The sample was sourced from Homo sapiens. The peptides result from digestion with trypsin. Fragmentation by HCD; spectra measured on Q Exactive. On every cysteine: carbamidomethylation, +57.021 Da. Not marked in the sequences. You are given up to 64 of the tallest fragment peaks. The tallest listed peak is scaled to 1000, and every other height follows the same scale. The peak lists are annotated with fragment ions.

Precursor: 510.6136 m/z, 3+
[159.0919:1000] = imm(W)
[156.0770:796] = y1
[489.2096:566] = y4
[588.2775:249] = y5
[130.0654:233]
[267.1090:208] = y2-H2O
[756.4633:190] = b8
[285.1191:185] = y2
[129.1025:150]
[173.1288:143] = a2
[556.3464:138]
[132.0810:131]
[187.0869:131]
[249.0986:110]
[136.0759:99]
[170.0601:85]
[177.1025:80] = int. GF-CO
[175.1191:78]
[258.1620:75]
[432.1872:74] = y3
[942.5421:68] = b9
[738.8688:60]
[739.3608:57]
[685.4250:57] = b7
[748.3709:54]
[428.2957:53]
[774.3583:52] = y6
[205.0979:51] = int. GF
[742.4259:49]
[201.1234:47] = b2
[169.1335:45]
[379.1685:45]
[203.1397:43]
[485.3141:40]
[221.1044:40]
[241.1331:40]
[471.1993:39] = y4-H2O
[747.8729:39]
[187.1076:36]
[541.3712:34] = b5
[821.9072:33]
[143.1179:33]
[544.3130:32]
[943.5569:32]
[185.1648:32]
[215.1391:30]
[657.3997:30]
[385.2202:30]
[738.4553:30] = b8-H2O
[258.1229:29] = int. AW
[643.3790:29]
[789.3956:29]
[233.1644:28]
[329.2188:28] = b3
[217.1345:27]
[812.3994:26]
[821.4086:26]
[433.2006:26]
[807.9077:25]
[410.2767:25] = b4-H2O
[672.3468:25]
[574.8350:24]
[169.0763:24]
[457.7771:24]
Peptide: SLKVLSGAWVGFEH
Conf.: 0.99
Next best: none in contention
PTMs: none | Monoisotopic mass: 1528.8038 Da | Intensity explained: 62% | Backbone bonds with an ion: 10 of 13 | Organism: Homo sapiens | Cleavage: one end was not made by the enzyme